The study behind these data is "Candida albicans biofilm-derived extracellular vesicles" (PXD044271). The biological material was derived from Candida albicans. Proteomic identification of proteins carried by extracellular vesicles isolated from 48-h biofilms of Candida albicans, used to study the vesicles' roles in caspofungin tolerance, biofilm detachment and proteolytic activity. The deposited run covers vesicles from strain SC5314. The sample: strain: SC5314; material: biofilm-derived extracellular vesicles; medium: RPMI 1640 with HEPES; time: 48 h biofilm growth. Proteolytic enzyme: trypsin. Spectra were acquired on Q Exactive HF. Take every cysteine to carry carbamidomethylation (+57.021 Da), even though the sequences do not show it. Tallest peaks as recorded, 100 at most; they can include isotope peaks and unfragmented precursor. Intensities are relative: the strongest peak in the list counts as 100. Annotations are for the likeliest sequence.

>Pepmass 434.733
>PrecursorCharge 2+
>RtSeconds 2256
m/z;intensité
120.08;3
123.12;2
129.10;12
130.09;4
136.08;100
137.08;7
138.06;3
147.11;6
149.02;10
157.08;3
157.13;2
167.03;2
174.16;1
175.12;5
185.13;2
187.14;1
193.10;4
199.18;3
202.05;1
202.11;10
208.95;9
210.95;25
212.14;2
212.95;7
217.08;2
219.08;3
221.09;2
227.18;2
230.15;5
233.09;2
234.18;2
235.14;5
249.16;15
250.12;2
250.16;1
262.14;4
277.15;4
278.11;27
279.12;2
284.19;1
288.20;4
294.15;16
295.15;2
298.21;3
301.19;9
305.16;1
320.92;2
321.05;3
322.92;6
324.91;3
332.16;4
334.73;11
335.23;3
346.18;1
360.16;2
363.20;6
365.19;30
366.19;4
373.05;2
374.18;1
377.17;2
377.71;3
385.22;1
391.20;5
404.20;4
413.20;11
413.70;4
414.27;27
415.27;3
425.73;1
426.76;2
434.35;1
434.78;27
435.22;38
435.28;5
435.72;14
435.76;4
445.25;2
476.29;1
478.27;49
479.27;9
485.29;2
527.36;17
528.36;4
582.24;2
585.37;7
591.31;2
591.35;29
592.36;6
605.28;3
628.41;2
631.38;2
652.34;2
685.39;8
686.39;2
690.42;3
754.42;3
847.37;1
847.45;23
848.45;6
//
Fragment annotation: y1 147.11; y2 294.15; y3 365.19; y4 478.27; y5 591.35; y6 754.42; y6 2+ 377.71; b3 278.11; b4 391.20; y1-H2O 129.10; y1-NH3 130.09; y2-CH4SO 230.15; y3-CH4SO 301.19; y4-CH4SO 414.27; y5-CH4SO 527.36; y6-CH4SO 690.42; a3 250.12; a4 363.20; parent-H2O 2+ 425.73; internal-IA-CO 157.13; internal-IA 185.13; internal-GY-CO 193.10; internal-II-CO 199.18; internal-AM[Oxidation] 219.08; internal-GY 221.09; internal-II 227.18; internal-YI-CO 249.16; internal-YI 277.15; internal-IIA 298.21; internal-IAM[Oxidation] 332.16; internal-IIAM[Oxidation] 445.25; Imm-Y 136.08; Imm-Y M+1 137.08; internal-YI-CO M+1 250.16; b3 M+1 279.12; y2 M+1 295.15; y3 M+1 366.19; y4-CH4SO M+1 415.27; y4 M+1 479.27; y5-CH4SO M+1 528.36; y5 M+1 592.36
Match: GGYIIAM[Oxidation]K
Probability: 99%
Elemental formula: C39H65N9O11S
Explained intensity: 58%
Backbone bonds with an ion: 6 of 7
Protein: Isocitrate dehydrogenase [NADP] (IDP2, A0A1D8PS79)
Residues: 265-272
Observed mass: 867.451 Da
Residues the ladder does not order: none